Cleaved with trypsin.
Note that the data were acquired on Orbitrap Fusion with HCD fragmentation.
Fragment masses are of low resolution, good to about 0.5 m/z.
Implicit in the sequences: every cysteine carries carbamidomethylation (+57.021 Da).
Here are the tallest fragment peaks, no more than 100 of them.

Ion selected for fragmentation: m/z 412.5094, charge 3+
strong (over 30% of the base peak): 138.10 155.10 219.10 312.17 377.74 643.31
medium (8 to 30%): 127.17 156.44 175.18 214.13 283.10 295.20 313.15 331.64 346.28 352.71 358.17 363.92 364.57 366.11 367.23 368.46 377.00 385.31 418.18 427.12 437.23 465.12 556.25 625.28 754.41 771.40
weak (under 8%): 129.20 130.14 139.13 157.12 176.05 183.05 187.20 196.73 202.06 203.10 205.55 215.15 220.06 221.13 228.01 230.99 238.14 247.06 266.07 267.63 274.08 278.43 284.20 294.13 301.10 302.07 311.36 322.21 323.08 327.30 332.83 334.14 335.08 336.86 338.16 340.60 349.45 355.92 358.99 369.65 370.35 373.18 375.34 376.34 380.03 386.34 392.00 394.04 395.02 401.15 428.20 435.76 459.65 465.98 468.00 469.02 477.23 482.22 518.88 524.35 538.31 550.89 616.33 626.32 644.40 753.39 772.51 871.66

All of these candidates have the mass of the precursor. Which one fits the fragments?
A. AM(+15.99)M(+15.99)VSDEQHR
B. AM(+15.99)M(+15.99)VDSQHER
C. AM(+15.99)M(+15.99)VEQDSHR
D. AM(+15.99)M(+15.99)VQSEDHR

D

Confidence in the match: very high
Labelled peaks:
175.18 y1+
214.13 y3++
219.10 b2+
295.20 y2-NH3+
312.17 y2+
322.21 y5++
331.64 b6-H2O++
338.16 a3+
366.11 b3+
435.76 y7++
437.23 a4+
465.12 b4+
556.25 y4+
625.28 y5-H2O+
626.32 y5-H2O+ M+1
643.31 y5+
644.40 y5+ M+1
771.40 y6+
772.51 y6+ M+1